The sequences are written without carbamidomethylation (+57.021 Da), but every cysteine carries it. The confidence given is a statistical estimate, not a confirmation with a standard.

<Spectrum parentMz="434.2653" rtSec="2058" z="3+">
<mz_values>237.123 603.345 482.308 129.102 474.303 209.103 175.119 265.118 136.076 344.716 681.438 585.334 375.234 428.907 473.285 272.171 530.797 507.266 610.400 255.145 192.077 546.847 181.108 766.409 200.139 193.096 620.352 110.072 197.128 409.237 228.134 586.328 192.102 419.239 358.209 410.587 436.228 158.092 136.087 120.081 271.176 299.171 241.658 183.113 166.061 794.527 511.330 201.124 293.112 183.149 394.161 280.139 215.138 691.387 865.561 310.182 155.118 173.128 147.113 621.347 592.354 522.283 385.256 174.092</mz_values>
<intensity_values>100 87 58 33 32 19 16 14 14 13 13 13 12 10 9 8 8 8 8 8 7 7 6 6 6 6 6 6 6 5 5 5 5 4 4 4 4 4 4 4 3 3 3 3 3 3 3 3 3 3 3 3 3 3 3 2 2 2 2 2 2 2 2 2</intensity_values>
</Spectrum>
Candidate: AHAGVALAKPLPR (very strong, 99%)
Molecular formula: C59H101N19O14
Matched intensity: 36%
Protein: Mitogen-activated protein kinase kinase kinase 14 (MAP3K14, Q99558)
Protein positions: 155-167
Matched peaks:
| m/z | ion |
|---|---|
| 110.072 | imm(H) |
| 158.092 | y1-17 |
| 175.119 | y1 |
| 181.108 | a2 |
| 209.103 | b2 |
| 228.134 | int(AGV) |
| 241.658 | y4^2+ |
| 255.145 | y2-17 |
| 272.171 | y2 |
| 280.139 | b3 |
| 299.171 | int(AGVA) |
| 385.256 | y3 |
| 410.587 | y12^3+ |
| 436.228 | b5 |
| 474.303 | y9-17^2+ |
| 482.308 | y4 |
| 507.266 | b6 |
| 511.330 | y10^2+ |
| 546.847 | y11^2+ |
| 592.354 | a7 |
| 610.400 | y5 |
| 620.352 | b7 |
| 681.438 | y6 |
| 691.387 | b8 |
| 794.527 | y7 |
| 865.561 | y8 |

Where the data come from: The sample under study is from Homo sapiens. Note that fragmentation was by HCD.